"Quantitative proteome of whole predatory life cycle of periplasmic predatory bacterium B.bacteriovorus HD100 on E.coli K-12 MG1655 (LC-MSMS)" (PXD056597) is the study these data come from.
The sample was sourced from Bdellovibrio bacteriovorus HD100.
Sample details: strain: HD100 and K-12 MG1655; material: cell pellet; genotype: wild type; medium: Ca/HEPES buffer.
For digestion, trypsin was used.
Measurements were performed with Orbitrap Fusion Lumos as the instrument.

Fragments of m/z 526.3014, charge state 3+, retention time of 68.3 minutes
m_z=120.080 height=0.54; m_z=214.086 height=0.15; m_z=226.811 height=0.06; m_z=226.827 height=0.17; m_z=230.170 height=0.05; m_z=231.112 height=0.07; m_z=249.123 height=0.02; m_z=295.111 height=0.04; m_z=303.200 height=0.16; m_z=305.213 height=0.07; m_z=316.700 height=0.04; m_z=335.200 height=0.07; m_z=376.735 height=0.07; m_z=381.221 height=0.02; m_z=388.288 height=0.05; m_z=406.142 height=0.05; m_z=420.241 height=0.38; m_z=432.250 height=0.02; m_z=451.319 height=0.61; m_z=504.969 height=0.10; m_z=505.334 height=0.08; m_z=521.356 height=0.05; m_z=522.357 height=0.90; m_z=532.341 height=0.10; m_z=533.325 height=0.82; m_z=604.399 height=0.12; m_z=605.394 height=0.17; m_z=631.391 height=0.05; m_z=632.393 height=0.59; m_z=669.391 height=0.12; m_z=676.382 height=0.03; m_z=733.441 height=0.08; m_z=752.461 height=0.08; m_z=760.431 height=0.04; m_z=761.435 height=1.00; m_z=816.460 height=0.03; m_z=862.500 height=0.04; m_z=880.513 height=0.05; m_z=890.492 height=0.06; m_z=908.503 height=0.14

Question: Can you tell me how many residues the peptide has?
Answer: The peptide has 8 residues.

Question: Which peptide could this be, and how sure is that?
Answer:
1. (+304.21)-DLVEFM(+15.99)AK(+304.21) (near certain)

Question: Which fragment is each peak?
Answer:
  120.080 F immonium
  295.111 int. FM(+15.99)
  303.200 y3-CH4SO++
  305.213 whole tag
  335.200 y3++
  420.241 b1
  451.319 y1
  504.969 parent-CH4SO+++
  505.334 a2
  522.357 y2
  533.325 b2
  604.399 a3
  605.394 y3-CH4SO
  632.393 b3
  669.391 y3
  733.441 a4
  752.461 y4-CH4SO
  761.435 b4
  816.460 y4
  880.513 a5
  890.492 b5-H2O
  908.503 b5